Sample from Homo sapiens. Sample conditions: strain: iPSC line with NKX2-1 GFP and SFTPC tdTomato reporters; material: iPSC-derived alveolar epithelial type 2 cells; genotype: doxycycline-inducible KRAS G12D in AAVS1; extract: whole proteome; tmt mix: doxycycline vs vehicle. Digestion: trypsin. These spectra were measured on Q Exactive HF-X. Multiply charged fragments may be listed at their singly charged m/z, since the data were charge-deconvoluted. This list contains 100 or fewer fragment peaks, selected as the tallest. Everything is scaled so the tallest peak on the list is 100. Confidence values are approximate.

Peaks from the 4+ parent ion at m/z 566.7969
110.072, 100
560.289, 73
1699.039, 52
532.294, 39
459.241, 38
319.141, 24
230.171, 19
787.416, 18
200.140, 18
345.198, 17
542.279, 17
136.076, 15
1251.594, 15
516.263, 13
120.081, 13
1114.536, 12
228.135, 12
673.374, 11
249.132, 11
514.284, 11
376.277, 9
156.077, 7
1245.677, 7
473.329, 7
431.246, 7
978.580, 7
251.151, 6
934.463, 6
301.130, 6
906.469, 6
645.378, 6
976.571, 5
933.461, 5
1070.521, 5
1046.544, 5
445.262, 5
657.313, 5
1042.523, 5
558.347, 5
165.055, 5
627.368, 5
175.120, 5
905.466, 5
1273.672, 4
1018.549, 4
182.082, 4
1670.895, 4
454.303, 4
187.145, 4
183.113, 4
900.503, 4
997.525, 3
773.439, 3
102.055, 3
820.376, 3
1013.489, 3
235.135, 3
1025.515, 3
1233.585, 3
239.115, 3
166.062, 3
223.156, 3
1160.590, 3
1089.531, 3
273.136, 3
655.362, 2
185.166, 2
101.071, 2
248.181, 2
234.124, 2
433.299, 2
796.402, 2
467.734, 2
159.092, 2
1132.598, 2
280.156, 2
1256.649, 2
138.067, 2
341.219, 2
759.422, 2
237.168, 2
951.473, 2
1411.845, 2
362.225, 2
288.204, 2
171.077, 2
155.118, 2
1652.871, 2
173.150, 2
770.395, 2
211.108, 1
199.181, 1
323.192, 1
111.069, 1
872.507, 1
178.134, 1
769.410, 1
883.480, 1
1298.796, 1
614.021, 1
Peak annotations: Imm-H at 110.07 | b(3) at 560.29 | a(3) at 532.29 | b(2) at 459.24 | y(2) at 319.14 | cleaved tag at 230.17 | b(5) at 787.42 | int. IN-CO at 200.14 | b(1) at 345.20 | b(3)-H2O at 542.28 | Imm-Y at 136.08 | y(9) at 1251.59 | Imm-F at 120.08 | y(8) at 1114.54 | int. IN at 228.14 | b(4) at 673.37 | a(2) at 431.25 | int. IH at 251.15 | y(2)-H2O at 301.13 | a(4) at 645.38 | y(1) at 182.08 | int. INLI at 454.30 | b(6) at 900.50 | y(7) at 1013.49 | y(9)-H2O at 1233.59 | int. HT at 239.12 | int. IH-CO at 223.16 | b(4)-H2O at 655.36 | y(12)++ at 796.40 | prec++ at 1132.60 | int. INL at 341.22 | a(5) at 759.42 | b(12)-NH3 at 1652.87 | b(5)-NH3 at 770.40 | a(6) at 872.51 | b(5)-H2O at 769.41 | b(6)-NH3 at 883.48
Leading candidate: [TMT6plex]-DNTINLIHTFRDYLHY
Certainty: firm, 99%
Elemental formula: C101[13C]4H155N26[15N]O29
Calculated mass: 2263.1589 Da
Precursor mass error: -0.2 ppm
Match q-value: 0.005
Protein: Actin-related protein 2/3 complex subunit 2 (ARPC2, O15144)
Location: 238-253
Species: Homo sapiens
Order not fixed by the main ion series: F10-L14